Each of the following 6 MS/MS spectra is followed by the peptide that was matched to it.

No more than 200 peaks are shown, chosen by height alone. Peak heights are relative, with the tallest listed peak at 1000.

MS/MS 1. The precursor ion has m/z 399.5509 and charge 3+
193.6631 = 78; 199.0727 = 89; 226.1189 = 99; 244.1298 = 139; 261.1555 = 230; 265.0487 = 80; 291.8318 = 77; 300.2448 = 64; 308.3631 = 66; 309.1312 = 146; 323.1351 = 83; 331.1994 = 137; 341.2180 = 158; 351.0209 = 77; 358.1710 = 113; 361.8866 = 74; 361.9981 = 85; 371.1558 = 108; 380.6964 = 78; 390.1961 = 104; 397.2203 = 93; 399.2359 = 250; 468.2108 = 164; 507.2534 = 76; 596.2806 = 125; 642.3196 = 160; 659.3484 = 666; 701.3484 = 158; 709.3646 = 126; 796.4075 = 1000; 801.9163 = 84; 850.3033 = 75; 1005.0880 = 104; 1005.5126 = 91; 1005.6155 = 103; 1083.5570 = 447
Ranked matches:
#1 LSSIHGNINNK - 99%
Fragment ions: 244.1298 = y2-NH3; 261.1555 = y2; 309.1312 = HGN internal; 358.1710 = y3-NH3; 390.1961 = y7-NH3++; 642.3196 = y6-NH3; 659.3484 = y6; 709.3646 = b7; 796.4075 = y7; 1083.5570 = y10

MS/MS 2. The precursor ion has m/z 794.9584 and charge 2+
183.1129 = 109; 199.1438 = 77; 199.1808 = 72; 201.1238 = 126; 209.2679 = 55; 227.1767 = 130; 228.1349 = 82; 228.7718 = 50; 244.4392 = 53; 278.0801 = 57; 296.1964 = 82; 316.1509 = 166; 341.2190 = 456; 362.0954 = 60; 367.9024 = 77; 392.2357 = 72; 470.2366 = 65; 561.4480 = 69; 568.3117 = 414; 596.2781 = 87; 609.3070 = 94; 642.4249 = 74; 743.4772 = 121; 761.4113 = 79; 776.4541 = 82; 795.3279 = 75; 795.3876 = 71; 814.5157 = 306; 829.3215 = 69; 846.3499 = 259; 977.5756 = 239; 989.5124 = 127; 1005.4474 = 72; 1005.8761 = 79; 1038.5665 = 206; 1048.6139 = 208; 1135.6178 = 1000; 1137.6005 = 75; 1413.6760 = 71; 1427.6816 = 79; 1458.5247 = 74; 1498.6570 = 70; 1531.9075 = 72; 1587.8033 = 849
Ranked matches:
#1 LLNLPPFQVSSFVK - 90%
Fragment ions: 199.1808 = a2; 227.1767 = b2; 341.2190 = b3; 568.3117 = y10++; 1038.5665 = y9; 1135.6178 = y10

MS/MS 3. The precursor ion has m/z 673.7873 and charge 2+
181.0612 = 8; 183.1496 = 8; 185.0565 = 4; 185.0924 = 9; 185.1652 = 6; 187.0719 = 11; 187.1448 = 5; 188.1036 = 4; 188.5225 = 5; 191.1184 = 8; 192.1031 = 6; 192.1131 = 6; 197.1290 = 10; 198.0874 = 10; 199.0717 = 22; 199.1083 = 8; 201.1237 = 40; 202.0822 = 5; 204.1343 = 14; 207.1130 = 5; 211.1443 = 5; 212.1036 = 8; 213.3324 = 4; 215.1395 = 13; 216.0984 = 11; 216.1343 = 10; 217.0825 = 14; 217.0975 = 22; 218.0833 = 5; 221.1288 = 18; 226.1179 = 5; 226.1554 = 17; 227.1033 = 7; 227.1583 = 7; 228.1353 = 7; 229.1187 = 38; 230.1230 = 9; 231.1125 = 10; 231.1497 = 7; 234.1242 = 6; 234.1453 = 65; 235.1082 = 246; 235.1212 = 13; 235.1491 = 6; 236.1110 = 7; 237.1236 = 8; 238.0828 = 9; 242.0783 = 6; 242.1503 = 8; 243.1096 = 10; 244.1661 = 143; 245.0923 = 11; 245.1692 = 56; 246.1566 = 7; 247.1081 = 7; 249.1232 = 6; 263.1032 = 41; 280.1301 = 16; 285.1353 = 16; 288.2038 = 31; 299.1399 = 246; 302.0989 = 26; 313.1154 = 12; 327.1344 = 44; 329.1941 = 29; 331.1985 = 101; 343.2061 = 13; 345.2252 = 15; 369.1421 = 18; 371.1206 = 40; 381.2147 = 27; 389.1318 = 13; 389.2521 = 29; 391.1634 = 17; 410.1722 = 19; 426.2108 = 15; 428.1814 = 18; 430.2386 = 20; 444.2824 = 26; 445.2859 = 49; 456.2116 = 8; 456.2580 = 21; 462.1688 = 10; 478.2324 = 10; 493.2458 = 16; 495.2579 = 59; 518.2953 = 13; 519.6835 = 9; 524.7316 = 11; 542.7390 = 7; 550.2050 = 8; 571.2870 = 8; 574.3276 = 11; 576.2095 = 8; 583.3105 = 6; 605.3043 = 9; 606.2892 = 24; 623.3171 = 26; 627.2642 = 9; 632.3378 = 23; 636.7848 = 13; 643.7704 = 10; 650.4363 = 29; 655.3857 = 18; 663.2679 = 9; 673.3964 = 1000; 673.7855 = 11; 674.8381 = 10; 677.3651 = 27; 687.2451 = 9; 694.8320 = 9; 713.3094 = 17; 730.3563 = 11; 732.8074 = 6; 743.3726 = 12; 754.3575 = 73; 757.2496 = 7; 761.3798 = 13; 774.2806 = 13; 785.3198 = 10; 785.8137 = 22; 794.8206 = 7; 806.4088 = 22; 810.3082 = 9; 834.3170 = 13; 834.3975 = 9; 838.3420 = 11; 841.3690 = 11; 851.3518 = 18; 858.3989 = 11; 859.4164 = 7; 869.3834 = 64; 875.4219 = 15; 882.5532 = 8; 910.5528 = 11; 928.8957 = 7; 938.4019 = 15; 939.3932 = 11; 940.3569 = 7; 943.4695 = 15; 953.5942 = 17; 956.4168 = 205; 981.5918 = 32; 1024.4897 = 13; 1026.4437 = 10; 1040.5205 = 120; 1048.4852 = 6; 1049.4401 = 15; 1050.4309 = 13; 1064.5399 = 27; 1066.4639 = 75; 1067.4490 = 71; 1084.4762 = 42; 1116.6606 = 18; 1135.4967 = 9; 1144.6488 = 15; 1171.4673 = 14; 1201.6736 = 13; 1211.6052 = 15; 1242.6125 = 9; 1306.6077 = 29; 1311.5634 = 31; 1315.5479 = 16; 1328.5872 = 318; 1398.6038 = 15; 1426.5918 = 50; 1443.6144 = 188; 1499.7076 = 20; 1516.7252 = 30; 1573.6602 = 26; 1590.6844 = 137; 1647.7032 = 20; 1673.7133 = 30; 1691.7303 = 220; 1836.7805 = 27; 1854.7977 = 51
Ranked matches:
#1 DFQSDMQNFSK - 99%
Fragment ions: 216.1343 = y2-H2O; 234.1453 = y2; 235.1082 = a2; 235.1491 = y2 isotope; 236.1110 = a2 isotope; 245.0923 = b2-H2O; 263.1032 = b2; 381.2147 = y3; 391.1634 = b3; 462.1688 = QSDM internal; 478.2324 = y4-NH3; 495.2579 = y4; 542.7390 = y9++; 605.3043 = y5-H2O; 606.2892 = y5-NH3; 623.3171 = y5; 673.7855 = p++; 754.3575 = y6; 834.3170 = b7-H2O; 869.3834 = y7; 938.4019 = y8-H2O; 939.3932 = y8-NH3; 956.4168 = y8; 1066.4639 = y9-H2O; 1067.4490 = y9-NH3; 1084.4762 = y9

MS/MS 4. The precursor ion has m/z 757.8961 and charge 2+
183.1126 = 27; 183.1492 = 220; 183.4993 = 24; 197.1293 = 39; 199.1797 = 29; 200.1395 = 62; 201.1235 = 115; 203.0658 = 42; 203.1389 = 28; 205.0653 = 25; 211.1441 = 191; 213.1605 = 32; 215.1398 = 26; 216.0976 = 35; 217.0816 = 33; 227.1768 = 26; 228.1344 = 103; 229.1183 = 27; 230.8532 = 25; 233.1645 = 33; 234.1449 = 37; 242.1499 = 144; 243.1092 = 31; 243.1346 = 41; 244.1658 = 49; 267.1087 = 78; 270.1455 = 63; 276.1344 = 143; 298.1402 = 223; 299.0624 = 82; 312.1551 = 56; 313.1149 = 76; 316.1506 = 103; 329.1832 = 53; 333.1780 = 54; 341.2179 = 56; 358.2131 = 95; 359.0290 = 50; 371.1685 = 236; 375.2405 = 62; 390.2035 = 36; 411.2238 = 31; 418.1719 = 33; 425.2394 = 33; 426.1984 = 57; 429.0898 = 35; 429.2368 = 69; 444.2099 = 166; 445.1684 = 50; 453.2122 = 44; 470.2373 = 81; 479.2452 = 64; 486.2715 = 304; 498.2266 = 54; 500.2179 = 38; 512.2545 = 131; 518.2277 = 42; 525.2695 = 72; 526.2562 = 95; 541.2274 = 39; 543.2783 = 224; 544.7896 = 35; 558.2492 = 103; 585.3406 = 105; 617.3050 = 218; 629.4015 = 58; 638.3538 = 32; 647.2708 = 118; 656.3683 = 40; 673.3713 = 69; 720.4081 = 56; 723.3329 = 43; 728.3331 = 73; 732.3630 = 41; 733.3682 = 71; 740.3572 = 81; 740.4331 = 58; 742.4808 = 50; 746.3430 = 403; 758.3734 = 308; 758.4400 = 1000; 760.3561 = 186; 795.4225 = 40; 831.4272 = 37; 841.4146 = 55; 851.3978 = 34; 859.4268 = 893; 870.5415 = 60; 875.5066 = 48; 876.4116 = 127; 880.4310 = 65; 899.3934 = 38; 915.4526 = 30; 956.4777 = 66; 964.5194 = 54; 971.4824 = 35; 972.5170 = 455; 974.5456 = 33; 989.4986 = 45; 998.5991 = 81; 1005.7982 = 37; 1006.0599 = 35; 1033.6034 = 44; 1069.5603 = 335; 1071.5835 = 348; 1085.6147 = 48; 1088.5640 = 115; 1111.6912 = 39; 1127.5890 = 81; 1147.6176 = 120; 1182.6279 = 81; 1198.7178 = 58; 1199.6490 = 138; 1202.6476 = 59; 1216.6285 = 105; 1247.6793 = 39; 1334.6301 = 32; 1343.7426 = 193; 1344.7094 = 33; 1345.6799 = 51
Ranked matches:
#1 DSLQVILEFVSQH - 99%
Fragment ions: 183.1126 = SL-H2O internal; 199.1797 = IL-CO internal; 200.1395 = QV-CO internal; 201.1235 = SL internal; 203.0658 = b2; 213.1605 = VI internal; 215.1398 = LE-CO internal; 216.0976 = SQ internal; 227.1768 = IL internal; 228.1344 = QV internal; 242.1499 = LQ internal; 243.1346 = LE internal; 267.1087 = y2-NH3; 298.1402 = b3-H2O; 316.1506 = b3; 329.1832 = SLQ internal; 341.2179 = LQV internal; 371.1685 = y3; 390.2035 = LEF internal; 426.1984 = b4-H2O; 444.2099 = b4; 453.2122 = y4-NH3; 470.2373 = y4; 525.2695 = b5-H2O; 526.2562 = b5-NH3; 543.2783 = b5; 617.3050 = y5; 638.3538 = b6-H2O; 656.3683 = b6; 728.3331 = y6-H2O; 746.3430 = y6; 841.4146 = y7-H2O; 859.4268 = y7; 972.5170 = y8; 1071.5835 = y9; 1182.6279 = y10-NH3; 1199.6490 = y10

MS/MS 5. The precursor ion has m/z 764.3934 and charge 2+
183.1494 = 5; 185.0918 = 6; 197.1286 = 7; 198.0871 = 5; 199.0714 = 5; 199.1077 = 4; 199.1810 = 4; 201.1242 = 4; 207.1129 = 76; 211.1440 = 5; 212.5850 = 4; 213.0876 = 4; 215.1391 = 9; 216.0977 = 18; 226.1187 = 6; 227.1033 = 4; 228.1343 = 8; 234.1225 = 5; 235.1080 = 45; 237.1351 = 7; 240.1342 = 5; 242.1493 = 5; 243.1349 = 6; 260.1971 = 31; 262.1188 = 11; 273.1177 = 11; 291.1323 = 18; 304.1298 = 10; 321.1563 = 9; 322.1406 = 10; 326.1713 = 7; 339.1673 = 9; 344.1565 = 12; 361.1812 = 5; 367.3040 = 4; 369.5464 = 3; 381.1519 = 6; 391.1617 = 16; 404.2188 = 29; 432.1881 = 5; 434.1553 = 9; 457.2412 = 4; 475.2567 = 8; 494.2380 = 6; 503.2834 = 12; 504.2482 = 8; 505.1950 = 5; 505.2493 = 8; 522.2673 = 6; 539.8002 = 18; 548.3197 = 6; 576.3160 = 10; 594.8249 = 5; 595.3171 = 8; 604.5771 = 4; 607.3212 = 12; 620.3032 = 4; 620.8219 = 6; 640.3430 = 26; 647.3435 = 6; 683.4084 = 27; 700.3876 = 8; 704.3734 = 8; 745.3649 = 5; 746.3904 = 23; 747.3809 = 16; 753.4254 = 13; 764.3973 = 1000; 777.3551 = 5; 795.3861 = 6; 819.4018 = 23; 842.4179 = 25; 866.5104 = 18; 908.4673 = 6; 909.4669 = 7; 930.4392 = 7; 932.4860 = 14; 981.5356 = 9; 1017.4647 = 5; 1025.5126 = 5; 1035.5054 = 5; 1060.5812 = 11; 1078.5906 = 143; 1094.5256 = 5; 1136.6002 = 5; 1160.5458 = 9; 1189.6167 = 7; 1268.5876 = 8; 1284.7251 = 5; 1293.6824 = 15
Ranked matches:
#1 SFSQPDLLHQDLK - 99%
Fragment ions: 185.0918 = PD-CO internal; 198.0871 = SQ-H2O internal; 207.1129 = a2; 213.0876 = PD internal; 216.0977 = SQ internal; 226.1187 = QP internal; 235.1080 = b2; 260.1971 = y2; 304.1298 = b3-H2O; 322.1406 = b3; 326.1713 = PDL internal; 381.1519 = HQD internal; 432.1881 = b4-H2O; 494.2380 = LHQD internal; 503.2834 = y4; 504.2482 = b9-H2O++; 539.8002 = y9++; 576.3160 = PDLLH internal; 594.8249 = y10-H2O++; 595.3171 = y10-NH3++; 640.3430 = y5; 647.3435 = y11++; 704.3734 = PDLLHQ internal; 753.4254 = y6; 764.3973 = p++; 866.5104 = y7; 981.5356 = y8; 1025.5126 = b9; 1060.5812 = y9-H2O; 1078.5906 = y9; 1189.6167 = y10-NH3; 1268.5876 = b11; 1293.6824 = y11

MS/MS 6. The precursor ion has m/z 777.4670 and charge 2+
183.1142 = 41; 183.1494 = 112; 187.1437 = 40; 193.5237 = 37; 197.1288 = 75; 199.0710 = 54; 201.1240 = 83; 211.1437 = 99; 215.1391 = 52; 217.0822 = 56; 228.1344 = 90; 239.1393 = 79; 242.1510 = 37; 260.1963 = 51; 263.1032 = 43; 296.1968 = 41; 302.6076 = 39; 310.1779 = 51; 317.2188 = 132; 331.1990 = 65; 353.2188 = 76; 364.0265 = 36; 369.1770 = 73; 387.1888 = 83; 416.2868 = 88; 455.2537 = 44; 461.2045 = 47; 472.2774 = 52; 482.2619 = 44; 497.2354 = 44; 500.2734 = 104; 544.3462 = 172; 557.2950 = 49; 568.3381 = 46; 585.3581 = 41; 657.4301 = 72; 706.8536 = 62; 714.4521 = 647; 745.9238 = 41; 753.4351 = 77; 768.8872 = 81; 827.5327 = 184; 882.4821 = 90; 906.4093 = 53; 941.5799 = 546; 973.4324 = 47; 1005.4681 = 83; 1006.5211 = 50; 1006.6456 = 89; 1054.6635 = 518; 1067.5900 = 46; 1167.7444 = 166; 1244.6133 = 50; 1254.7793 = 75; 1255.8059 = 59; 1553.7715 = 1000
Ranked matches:
#1 GLESLLNIGLGAVGLK - 99%
Fragment ions: 183.1142 = SL-H2O internal; 199.0710 = ES-H2O internal; 201.1240 = SL internal; 217.0822 = ES internal; 228.1344 = LN internal; 242.1510 = LGA internal; 260.1963 = y2; 317.2188 = y3; 369.1770 = b4-H2O; 387.1888 = b4; 416.2868 = y4; 472.2774 = a5; 482.2619 = b5-H2O; 500.2734 = b5; 544.3462 = y6; 657.4301 = y7; 714.4521 = y8; 827.5327 = y9; 941.5799 = y10; 1054.6635 = y11; 1167.7444 = y12; 1254.7793 = y13

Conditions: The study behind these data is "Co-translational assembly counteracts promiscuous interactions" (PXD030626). Sample origin: Saccharomyces cerevisiae. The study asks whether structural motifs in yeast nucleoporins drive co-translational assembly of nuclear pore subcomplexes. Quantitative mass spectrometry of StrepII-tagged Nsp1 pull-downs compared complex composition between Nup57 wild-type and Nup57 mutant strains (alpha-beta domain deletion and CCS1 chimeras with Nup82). The digesting enzyme was trypsin. The data come from Orbitrap Fusion Lumos. Fragments with a clear isotope pattern were recalculated as singly charged ions.